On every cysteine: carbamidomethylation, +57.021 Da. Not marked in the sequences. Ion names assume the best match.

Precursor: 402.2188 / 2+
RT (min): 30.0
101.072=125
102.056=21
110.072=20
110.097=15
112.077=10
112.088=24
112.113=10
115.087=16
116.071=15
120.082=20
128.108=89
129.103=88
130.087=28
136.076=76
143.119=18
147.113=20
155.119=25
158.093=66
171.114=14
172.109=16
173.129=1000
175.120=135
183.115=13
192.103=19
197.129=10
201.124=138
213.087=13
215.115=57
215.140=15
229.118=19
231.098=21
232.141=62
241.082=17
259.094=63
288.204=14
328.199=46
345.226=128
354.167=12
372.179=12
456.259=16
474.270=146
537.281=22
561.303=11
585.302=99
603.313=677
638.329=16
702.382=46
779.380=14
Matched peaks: y1 175.120; y2 232.141; y3 345.226; y4 474.270; y5 603.313; y6 702.382; b2 201.124; y1-17 158.093; y2-17 215.115; y3-17 328.199; y4-18 456.259; y5-18 585.302; b2-18 183.115; a2 173.129; internal-LG-28 143.119; internal-LG 171.114; internal-VE 229.118; internal-EE-28 231.098; internal-EE-18 241.082; internal-EE 259.094; internal-EEL-18 354.167; internal-EEL 372.179; imm E 102.056; imm R-17 112.088
Sequence: TVEELGR
Confidence: very high
Not ruled out: none
Mods: none
Elemental formula: C33H58N10O13
Calculated monoisotopic mass: 802.4185 Da
Precursor error: +5.7 ppm
Protein match: 2,4-dienoyl-CoA reductase [(3E)-enoyl-CoA-producing] (CAALFM_C102270CA, A0A1D8PCP4)
Location: 96-102
Taxon: Candida albicans

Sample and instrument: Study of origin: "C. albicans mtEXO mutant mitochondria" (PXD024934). Source species: Candida albicans. Experimental condition: material: isolated mitochondria; extract: FASP trypsin digest. Enzyme: trypsin. Spectra were acquired by HCD fragmentation; the instrument was LTQ Orbitrap Elite.